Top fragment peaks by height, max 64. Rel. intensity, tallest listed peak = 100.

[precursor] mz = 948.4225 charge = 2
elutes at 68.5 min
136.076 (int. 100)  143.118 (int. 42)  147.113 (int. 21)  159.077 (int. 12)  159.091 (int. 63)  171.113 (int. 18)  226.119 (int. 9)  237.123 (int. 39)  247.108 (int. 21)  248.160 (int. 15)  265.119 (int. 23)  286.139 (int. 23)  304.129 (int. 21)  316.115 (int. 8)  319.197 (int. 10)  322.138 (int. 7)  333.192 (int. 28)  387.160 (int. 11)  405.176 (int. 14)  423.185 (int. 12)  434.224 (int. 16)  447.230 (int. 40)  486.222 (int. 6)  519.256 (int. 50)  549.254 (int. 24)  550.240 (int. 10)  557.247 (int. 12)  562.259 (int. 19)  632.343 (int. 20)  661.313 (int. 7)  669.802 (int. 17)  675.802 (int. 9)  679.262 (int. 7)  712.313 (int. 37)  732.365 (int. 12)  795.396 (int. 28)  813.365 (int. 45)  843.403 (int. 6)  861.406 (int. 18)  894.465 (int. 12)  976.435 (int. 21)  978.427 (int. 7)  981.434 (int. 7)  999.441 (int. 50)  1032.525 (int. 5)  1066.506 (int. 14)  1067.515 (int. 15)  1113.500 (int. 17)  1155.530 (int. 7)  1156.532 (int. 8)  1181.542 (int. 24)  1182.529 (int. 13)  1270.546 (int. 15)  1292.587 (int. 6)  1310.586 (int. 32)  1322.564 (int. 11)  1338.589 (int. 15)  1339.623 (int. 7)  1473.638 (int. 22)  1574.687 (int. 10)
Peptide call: GTYTYEDGDVYIGEWK 0.99
Chemical formula: C87H118N18O30
Error: +2.3 ppm
Cleavages seen: 12 of 15
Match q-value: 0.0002
Neutral mass: 1894.830 Da
Stretches of unproven order: G1-T2, G8-D9, G13-E14
Peak labels: 136.076: imm(Y) | 159.091: imm(W) | 519.256: y4 | 143.118: internal IG-CO | 237.123: internal TY-CO | 1310.586: y11 | 333.192: y2 | 795.396: y6 | 1181.542: y10 | 265.119: internal TY | 1473.638: y12 | 304.129: b3-H2O | 247.108: internal TY-H2O | 147.113: y1 | 632.343: y5 | 171.113: internal IG | 1067.515: y9 13C | 405.176: b4-H2O | 1066.506: y9 | 894.465: y7 | 423.185: b4 | 159.077: b2 | 1574.687: y13 | 322.138: b3 | 1292.587: y11-H2O

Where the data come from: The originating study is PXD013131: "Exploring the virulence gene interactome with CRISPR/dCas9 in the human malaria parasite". Origin (species): Plasmodium falciparum 3D7. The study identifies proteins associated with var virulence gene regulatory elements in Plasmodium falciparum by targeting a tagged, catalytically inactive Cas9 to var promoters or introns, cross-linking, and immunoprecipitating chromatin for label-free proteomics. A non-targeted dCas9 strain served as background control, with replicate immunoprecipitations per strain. Formaldehyde cross-linked ring-stage parasites, nuclear chromatin sonicated, anti-HA immunoprecipitation of dCas9-3HA, on-bead trypsin/LysC digestion, C18 StageTip desalting; nanoLC-MS/MS data-dependent label-free on Q Exactive HF-X. Conditions of this sample: strain: 3D7. The protease here was trypsin. Acquisition details: instrument Q Exactive HF-X, fragmentation HCD.